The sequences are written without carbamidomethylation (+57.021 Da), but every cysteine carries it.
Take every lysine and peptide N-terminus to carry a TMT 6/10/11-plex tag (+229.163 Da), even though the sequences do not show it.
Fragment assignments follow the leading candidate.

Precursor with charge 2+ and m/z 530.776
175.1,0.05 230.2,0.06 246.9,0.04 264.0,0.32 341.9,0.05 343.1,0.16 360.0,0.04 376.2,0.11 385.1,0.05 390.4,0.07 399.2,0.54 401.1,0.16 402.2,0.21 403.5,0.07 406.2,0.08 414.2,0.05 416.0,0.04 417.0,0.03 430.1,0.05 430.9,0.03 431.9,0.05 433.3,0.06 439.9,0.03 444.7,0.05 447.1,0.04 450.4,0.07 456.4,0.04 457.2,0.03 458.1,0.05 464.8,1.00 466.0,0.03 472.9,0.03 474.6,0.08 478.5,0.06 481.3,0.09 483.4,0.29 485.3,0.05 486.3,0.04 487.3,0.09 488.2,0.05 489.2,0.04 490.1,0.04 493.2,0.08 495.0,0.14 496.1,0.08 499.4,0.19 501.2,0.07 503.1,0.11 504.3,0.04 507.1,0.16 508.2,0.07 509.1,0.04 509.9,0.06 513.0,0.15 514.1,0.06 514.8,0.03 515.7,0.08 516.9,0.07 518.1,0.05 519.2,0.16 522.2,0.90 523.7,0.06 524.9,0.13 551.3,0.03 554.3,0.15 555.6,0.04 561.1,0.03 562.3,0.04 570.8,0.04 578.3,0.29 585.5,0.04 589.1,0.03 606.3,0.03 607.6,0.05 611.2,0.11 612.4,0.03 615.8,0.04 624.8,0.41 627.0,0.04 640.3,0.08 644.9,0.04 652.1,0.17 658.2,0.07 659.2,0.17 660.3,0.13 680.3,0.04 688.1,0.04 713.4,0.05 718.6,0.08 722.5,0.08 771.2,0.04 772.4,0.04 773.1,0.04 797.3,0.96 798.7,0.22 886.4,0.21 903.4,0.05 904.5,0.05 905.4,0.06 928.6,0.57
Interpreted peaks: y2 at 264.0, b3 at 483.4, y4 at 507.1, y4 isotope at 508.2, prec-H2O 2+ at 522.2, b4 at 554.3, y5 at 578.3, b5 at 611.2, b5 isotope at 612.4, b6 at 797.3, b7 at 928.6
Best candidate: GPVAGWMN (confidence 0.98)
Elemental formula: C45[13C]4H74N11[15N]O12S; Intensity explained: 32%; Bonds covered: 5 of 7; Species: Mus musculus; Cleavage: one end was not made by the enzyme; Order taken from the database: G1-V3

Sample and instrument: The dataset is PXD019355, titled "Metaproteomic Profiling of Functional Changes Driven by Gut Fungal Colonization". Derived from Mus musculus. Sample details: material: jejunal tissue. Digestion: trypsin. These are CID spectra acquired on Orbitrap Fusion Lumos. MS2 resolution: low (0.5 m/z tolerance).